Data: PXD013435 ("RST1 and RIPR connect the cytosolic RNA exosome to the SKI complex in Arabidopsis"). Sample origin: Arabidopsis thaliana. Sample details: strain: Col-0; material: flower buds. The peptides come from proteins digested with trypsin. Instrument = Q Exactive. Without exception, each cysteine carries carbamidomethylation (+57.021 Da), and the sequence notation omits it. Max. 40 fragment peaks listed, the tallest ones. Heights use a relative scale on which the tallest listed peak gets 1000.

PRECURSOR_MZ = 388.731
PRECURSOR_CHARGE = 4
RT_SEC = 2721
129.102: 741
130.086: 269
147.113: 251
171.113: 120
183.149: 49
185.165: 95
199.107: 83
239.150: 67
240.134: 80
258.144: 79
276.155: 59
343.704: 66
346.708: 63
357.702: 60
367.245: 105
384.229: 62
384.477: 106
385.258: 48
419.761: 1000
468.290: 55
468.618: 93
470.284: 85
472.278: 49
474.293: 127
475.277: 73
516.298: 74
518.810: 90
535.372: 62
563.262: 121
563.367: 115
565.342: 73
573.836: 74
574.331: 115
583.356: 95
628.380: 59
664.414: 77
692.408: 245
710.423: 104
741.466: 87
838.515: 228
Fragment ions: y1-H2O (129.102), b3+++ (130.086), y1 (147.113), int(PT-CO) (171.113), int(PT) (199.107), y2-H2O (258.144), y2 (276.155), b6++ (357.702), int(PLR) (367.245), precursor-H2O++++ (384.229), precursor-NH3++++ (384.477), int(KKQ) (385.258), y7++ (419.761), int(TPLR) (468.290), y8++ (470.284), y4 (472.278), y12+++ (474.293), b4 (516.298), y9++ (518.810), int(PLRPV) (563.367), int(PTPLR) (565.342), y10-H2O++ (573.836), y10-NH3++ (574.331), y5 (628.380), int(PLRPVE) (692.408), y6 (741.466), y7 (838.515)
Call: MKKQPTPLRPVEK
P(correct): 99%
Mods: none
Molecular formula: C69H122N20O18S
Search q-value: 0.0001
Residues whose order the peaks leave open: P10-V11